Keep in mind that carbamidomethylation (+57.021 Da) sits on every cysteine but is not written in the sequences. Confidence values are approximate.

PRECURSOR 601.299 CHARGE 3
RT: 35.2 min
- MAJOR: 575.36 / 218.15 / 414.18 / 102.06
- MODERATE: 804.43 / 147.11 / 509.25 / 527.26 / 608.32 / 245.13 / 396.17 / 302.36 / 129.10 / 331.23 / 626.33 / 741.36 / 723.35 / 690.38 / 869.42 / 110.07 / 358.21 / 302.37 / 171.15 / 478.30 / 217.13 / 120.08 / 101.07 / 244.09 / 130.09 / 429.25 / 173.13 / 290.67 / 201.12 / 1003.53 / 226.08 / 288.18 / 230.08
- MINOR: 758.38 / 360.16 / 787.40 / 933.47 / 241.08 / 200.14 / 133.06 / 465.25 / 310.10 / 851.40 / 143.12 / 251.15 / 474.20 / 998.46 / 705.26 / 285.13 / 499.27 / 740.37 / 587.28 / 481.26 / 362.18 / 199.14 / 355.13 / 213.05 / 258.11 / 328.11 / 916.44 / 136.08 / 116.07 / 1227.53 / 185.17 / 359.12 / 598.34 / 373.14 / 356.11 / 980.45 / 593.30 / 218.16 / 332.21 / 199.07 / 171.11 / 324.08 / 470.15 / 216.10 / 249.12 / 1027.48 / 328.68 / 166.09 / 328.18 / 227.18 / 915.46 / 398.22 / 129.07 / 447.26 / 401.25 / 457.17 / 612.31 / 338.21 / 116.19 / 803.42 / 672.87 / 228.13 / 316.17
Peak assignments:
ion	m/z
y1	147.11
y2	218.15
y3	331.23
y4	478.30
y5	575.36
y5^2	288.18
y6	690.38
y7	804.43
y8	933.47
b3	414.18
b4	527.26
b5	626.33
b6	741.36
b7	869.42
b8	998.46
b10	1227.53
y1-H2O	129.10
y1-NH3	130.09
y2-H2O	200.14
y2-NH3	201.12
y7-NH3	787.40
y8-H2O	915.46
y8-NH3	916.44
b3-H2O	396.17
b4-H2O	509.25
b5-H2O	608.32
b6-H2O	723.35
b6-H2O^2	362.18
b7-H2O	851.40
b8-H2O	980.45
a1	102.06
a2	249.12
a4	499.27
a5	598.34
internal-DQ-CO	216.10
internal-PF-CO	217.13
internal-ND	230.08
internal-DQ	244.09
internal-PF	245.13
internal-HL	251.15
internal-QE	258.11
internal-FH	285.13
internal-DQE-H2O	355.13
internal-PFI	358.21
internal-END	359.12
internal-DPF	360.16
internal-DQE	373.14
internal-FHL	398.22
internal-PFIA	429.25
internal-HLVD	465.25
internal-NDPF	474.20
Q immonium	101.07
H immonium	110.07
F immonium	120.08
Proposed peptide: EFHLVDQENDPFIAK
Reliability: 0.99
PTMs: none
Monoisotopic mass: 1800.8683 Da
Explained intensity: 80%
Cleavages seen: 12 of 14
Organism: Legionella pneumophila
Termini: one end was not made by the enzyme

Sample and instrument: The sample analysed here came from Legionella pneumophila. The peptides come from proteins digested with trypsin. Run on Q Exactive, fragmented with HCD.